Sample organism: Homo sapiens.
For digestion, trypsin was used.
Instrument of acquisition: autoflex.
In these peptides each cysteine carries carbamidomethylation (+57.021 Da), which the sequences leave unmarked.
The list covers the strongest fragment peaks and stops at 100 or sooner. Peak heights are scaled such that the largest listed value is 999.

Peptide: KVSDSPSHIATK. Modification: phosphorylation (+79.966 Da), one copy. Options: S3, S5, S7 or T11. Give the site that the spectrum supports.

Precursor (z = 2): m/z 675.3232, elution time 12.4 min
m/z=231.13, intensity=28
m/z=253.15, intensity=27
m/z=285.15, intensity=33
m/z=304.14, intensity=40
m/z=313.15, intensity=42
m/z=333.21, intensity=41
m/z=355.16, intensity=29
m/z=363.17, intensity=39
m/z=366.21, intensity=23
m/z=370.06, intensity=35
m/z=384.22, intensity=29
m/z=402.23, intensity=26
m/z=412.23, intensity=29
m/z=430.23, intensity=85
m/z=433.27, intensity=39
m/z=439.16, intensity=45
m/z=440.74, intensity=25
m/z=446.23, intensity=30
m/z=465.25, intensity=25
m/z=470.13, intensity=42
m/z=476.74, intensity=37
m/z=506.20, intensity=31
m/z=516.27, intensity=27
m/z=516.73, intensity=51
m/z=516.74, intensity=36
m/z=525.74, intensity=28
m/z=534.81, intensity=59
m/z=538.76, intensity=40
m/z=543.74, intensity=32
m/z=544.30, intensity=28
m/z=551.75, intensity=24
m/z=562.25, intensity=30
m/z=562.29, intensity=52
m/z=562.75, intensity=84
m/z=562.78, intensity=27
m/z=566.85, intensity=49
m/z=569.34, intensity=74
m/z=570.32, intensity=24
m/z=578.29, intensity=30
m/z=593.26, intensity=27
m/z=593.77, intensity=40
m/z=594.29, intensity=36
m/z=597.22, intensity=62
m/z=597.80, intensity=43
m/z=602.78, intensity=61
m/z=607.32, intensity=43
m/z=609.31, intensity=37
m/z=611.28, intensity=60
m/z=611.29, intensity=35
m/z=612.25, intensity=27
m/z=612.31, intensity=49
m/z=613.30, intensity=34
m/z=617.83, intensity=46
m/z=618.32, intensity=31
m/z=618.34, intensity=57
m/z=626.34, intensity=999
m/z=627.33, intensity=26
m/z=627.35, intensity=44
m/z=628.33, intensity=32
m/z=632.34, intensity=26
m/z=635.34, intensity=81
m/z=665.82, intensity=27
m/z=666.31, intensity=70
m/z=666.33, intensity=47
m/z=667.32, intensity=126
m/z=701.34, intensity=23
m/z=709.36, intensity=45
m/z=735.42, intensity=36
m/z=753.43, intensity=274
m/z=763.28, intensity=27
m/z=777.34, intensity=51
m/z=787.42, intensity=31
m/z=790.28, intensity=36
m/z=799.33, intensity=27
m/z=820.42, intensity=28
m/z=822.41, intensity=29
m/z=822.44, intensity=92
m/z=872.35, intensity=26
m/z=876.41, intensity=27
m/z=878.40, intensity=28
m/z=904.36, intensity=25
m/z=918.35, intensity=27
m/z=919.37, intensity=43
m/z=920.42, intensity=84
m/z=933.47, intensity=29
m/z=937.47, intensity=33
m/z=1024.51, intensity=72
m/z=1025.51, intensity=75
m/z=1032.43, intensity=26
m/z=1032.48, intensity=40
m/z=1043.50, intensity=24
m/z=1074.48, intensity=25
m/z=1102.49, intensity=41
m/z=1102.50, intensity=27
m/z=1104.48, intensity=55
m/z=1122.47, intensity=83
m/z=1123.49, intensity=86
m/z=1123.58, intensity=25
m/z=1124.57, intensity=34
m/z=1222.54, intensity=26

Evidence: b4 at 430.23 and y8 at 920.42. Fits S5. Does not fit S3. Checked against b5 at 597.22 and y7 at 753.43: S5 fits, no fit for S7. Fits S5, not T11: y5 at 569.34, b5 at 597.22 and y7 at 753.43. Site: S5. Peptide: KVSDS(+79.97)PSHIATK.

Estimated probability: 0.99
Fragment assignments: 231.13 = y2-NH3, 370.06 = int. SDS(+79.97), 430.23 = b4, 551.75 = b10^2, 562.29 = y11-H3PO4^2, 569.34 = y5, 593.26 = b11-H2O^2, 593.77 = b11-NH3^2, 597.22 = b5, 607.32 = int. PSHIAT, 611.28 = y11^2, 626.34 = prec-H3PO4^2, 666.33 = prec-H2O^2, 753.43 = y7, 822.44 = y8-H3PO4, 920.42 = y8, 933.47 = b9-H3PO4, 937.47 = y9-H3PO4, 1024.51 = y10-H3PO4, 1025.51 = y10-H3PO4 iso1, 1102.49 = b10, 1104.48 = y10-H2O, 1122.47 = y10, 1123.49 = y10 iso1, 1123.58 = y11-H3PO4